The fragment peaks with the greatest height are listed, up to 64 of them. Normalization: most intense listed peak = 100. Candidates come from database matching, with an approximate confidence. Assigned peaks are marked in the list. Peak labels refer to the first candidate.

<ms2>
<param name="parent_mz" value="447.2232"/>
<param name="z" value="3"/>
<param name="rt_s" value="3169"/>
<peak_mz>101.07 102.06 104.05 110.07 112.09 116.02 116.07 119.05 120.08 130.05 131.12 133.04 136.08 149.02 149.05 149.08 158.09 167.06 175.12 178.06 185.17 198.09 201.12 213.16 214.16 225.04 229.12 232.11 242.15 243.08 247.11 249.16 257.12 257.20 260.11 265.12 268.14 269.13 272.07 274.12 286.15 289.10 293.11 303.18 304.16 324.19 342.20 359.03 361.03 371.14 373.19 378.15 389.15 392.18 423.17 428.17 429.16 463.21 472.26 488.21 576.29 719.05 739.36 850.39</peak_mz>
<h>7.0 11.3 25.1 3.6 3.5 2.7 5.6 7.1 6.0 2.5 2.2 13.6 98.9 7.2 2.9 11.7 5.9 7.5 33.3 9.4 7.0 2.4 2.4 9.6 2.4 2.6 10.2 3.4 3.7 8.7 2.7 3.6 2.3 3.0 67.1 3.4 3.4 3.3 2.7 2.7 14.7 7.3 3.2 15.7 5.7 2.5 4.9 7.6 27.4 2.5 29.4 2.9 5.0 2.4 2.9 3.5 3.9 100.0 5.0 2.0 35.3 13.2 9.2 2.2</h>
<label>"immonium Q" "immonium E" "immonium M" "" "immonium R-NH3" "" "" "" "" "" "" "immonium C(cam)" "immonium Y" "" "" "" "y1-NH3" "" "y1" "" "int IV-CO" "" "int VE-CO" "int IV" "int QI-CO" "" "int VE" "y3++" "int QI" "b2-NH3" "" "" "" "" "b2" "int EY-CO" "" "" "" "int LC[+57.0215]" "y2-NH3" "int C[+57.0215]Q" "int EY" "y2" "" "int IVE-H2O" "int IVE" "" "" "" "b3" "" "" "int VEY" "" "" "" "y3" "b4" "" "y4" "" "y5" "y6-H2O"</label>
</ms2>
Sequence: MQIVEYLC[+57.0215]QR
Assignment confidence: 99%
Modified residues: carbamidomethylation on C8
Theoretical neutral mass: 1338.6424 Da
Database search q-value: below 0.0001
Residues whose order the peaks leave open: M1-Q2

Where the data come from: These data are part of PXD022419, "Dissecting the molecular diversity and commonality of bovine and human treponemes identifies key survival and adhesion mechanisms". Conditions of this sample: material: cell pellet. Enzyme: trypsin. MS instrument: Q Exactive.